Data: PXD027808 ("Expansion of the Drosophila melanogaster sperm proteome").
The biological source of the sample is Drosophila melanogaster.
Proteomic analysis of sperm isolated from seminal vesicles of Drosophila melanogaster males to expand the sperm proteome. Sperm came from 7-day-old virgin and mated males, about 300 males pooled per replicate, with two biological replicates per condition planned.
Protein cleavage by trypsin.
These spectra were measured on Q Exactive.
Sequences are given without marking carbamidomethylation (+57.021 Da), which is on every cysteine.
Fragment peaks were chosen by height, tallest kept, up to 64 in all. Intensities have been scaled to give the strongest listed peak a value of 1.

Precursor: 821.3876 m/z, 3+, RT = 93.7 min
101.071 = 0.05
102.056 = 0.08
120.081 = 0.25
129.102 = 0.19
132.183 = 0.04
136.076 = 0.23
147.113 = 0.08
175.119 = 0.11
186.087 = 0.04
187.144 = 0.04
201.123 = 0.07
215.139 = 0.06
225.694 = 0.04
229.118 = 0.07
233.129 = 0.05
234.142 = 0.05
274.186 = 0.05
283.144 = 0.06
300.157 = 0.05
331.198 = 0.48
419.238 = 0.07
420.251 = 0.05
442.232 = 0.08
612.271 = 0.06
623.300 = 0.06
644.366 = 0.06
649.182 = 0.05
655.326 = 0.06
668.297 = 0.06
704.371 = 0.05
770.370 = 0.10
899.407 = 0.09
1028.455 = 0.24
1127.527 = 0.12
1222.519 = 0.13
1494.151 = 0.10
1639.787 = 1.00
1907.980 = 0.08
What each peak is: 147.113 (y1 +K), 234.142 (y2 +S), 331.198 (y3 +P), 623.300 (y5 +YE), 770.370 (y6 +F), 899.407 (y7 +E), 1028.455 (y8 +E), 1127.527 (y9 +V), 215.139 (b2 +LT), 129.102 (y1-H2O), 442.232 (y4-H2O), 187.144 (a2), 201.123 (VE-CO internal), 229.118 (VE internal), 300.157 (VEA internal), 102.056 (imm(E)), 120.081 (imm(F)), 136.076 (imm(Y))
Best hit: LTNTMNTM(ox)VEAIVEEFYEPSK
Estimated probability: 45%
Alternatives: LTNTM(ox)NTMVEAIVEEFYEPSK (confidence 45%)
Source protein: AT28824p (Pgm2a, Q86NU8)